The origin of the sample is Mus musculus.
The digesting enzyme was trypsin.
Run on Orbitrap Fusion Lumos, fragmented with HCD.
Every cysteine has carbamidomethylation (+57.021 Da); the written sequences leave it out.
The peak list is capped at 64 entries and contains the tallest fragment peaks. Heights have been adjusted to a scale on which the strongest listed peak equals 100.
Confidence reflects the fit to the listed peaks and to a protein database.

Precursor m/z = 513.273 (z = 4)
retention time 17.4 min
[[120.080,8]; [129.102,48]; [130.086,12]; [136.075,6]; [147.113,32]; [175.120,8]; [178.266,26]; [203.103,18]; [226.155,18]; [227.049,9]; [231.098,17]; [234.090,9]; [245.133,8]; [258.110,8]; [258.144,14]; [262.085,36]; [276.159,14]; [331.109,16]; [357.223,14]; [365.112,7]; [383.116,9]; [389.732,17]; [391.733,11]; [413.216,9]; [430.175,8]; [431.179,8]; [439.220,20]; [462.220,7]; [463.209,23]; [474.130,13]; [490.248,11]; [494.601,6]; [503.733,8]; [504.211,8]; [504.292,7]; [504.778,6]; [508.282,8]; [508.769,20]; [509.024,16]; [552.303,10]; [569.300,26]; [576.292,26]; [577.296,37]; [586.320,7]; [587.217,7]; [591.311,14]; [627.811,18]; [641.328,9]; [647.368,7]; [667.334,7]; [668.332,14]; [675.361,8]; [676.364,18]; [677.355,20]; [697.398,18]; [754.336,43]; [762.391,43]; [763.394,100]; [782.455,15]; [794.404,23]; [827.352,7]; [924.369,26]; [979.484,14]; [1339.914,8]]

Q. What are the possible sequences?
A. SRIPDKVFQPKPEDHEK
Estimated confidence: 99%

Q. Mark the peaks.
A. 120.08: imm(F), 129.10: y1-H2O, 130.09: y1-NH3, 147.11: y1, 258.14: y2-H2O, 276.16: y2, 357.22: b3, 389.73: b7-H2O²⁺, 413.22: y3, 490.25: y8²⁺, 494.60: y12³⁺, 508.28: b13³⁺, 508.77: precursor-H2O⁴⁺, 509.02: precursor-NH3⁴⁺, 569.30: b5, 627.81: y10²⁺, 668.33: y11-H2O²⁺, 677.36: y11²⁺, 697.40: b6, 754.34: y6, 979.48: y8
Probable co-eluting peptide: TCSVIACGR (2+), giving 175.12: y1, 262.09: b2, 463.21: y4, 576.29: y5, 675.36: y6, 762.39: y7